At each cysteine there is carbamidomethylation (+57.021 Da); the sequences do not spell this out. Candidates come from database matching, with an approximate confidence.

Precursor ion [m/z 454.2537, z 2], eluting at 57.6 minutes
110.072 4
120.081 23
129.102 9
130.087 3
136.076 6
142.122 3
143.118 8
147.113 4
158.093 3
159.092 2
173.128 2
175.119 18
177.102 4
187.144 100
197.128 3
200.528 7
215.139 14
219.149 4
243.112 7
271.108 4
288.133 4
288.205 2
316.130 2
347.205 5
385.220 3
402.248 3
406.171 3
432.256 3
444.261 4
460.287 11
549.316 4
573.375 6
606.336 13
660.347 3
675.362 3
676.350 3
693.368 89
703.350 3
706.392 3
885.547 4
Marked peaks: 120.08 [immonium F]; 158.09 [y1-NH3]; 175.12 [y1]; 187.14 [a2]; 197.13 [b2-H2O]; 215.14 [b2]; 288.21 [y2]; 385.22 [y3-NH3]; 402.25 [y3]; 406.17 [internal SGFN]; 549.32 [y4]; 606.34 [y5]; 675.36 [y6-H2O]; 693.37 [y6]
Best candidate: TLSGFNLR [99%]
Precursor error: +0.6 ppm | Matched intensity: 70% | Cleavages seen: 6 of 7 | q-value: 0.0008 | Protein match: Enoyl reductase (ER) domain-containing protein (GEV33_014167, A0A8J6H7D6) | Position in protein: 795-802 | Neutral mass: 906.493 Da

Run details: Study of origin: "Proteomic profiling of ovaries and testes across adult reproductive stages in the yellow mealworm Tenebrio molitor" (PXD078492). The sample was obtained from Tenebrio molitor. Recorded for this sample: material: ovary; time: 1 days post-eclosion. Protein cleavage by trypsin. Fragment spectra were generated by HCD and measured on Q Exactive HF.